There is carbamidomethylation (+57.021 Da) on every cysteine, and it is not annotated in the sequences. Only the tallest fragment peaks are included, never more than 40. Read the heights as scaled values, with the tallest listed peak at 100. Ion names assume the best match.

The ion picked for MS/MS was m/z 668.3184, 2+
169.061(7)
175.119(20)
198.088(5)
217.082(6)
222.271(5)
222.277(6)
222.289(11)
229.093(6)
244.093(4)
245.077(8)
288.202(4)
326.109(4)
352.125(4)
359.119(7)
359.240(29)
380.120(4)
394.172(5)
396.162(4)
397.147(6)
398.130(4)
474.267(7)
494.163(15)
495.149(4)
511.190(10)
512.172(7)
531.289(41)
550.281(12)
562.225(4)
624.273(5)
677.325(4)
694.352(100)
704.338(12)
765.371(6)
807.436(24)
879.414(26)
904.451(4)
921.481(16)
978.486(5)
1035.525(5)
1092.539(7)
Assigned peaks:
y1 +R: 175.119
y2 +L: 288.202
y3 +A: 359.240
y4 +D: 474.267
y5 +G: 531.289
y6 +Y: 694.352
y7 +I: 807.436
y8 +N: 921.481
y9 +N: 1035.525
y10 +G: 1092.539
b3 +EGG: 244.093
y6-17: 677.325
y8-17: 904.451
b2-18: 169.061
b5-18: 397.147
b5-17: 398.130
b6-18: 511.190
b6-17: 512.172
b7-18: 624.273
int(NN): 229.093
Peptide candidates:
#1 EGGGNNIYGDALR, probability 99%
Modified residues: none
Calculated monoisotopic mass: 1334.6215 Da
Mass error: +0.6 ppm
Share of listed intensity explained: 67%
Bonds covered: 10 of 12
From protein: Glutathione synthetase (KK1_010506, A0A151TW22)
Taxon: Cajanus cajan

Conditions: Biological source: Cajanus cajan. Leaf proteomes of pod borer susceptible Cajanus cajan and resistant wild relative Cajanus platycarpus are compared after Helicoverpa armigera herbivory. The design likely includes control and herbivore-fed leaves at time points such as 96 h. Sample details: material: leaf. Enzyme used for proteolysis: trypsin. Instrument: Q Exactive HF.